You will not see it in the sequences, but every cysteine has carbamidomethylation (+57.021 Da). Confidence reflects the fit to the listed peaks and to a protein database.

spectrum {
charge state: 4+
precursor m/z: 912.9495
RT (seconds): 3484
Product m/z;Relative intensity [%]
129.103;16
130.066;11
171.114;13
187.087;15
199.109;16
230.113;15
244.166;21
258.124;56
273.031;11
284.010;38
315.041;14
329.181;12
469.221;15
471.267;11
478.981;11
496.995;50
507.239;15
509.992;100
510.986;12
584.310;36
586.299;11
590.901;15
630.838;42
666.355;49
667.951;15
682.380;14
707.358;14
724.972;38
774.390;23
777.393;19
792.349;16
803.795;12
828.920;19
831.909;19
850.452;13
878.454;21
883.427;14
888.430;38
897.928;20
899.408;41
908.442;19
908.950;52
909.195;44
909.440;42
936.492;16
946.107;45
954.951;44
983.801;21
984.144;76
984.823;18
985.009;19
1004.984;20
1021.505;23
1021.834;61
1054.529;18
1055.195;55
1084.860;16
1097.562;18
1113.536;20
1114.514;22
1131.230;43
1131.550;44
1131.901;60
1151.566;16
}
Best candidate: AWTQVLLGQAEDKAEVDMDTDAPQVSHKPGGEPK picked at isotope +1
How sure: 90%
Close rivals: none found
Modified residues: none | Backbone bonds with an ion: 12 of 33 | Source protein: Cytoplasmic dynein 1 heavy chain 1 (DYNC1H1, Q14204) | Residues: 921-954 | Organism: Homo sapiens
Identified fragments: 244.166 = y2, 584.310 = y6, 936.492 = y9, 630.838 = y12(2+), 666.355 = y13(2+), 774.390 = y15(2+), 831.909 = y16(2+), 954.951 = y18(2+), 946.107 = y27(3+), 983.801 = y28(3+), 1021.505 = y29(3+), 258.124 = b2, 586.299 = b5, 129.103 = y1-H2O, 888.430 = y17-H2O(2+), 469.221 = b4-H2O, 908.442 = p-NH3(4+), 329.181 = int TQV, 984.144 = y28(3+) M+1, 1021.834 = y29(3+) M+1

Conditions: Sample: Homo sapiens. The peptides come from proteins digested with trypsin. Fragmentation = HCD.